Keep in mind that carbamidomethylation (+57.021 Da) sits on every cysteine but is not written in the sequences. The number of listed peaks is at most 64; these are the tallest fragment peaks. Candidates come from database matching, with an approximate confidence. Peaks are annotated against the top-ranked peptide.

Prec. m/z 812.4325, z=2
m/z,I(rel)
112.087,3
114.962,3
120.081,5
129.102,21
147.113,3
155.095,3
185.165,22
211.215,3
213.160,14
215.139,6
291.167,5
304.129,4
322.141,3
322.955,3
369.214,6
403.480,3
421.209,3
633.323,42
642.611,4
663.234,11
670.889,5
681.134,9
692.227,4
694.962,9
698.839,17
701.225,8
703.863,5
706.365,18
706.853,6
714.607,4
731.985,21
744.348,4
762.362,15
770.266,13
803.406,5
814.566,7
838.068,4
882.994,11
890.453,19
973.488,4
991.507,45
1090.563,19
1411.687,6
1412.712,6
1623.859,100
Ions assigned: immonium F 120.081, y1-H2O 129.102, y1 147.113, a2 185.165, b2 213.160, y3 291.167, int. SSF-H2O 304.129, int. SSF 322.141, b4-H2O 369.214, int. VSSF 421.209, y7 633.323, y14^2+ 706.365, y8-H2O 744.348, y8 762.362, y9 890.453, y10-H2O 973.488, y10 991.507, y11 1090.563, y14 1411.687, prec 1623.859
Peptide matches:
  LVSSFVTKEPSGTGSK, probability 0.99
Mods: none | Theoretical neutral mass: 1622.8516 Da | Precursor mass error: -0.7 ppm | Matched intensity: 68% | Backbone bonds with an ion: 8 of 15 | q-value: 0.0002 | Protein match: Paraflagellar rod component (Tb10.26.0680, Q389K9) | Location: 93-108 | Precursor neutral mass: 1622.850 Da | Order taken from the database: L1-V2, S3-F5, P10-T13, G14-S15

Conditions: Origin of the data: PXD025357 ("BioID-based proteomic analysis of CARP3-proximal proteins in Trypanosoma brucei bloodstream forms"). The sample under study is from Trypanosoma brucei. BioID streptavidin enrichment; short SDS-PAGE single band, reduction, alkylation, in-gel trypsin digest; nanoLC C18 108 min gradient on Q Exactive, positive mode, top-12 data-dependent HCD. Proteolysis was carried out with trypsin. Acquired on Q Exactive. Fragments with a clear isotope pattern were recalculated as singly charged ions.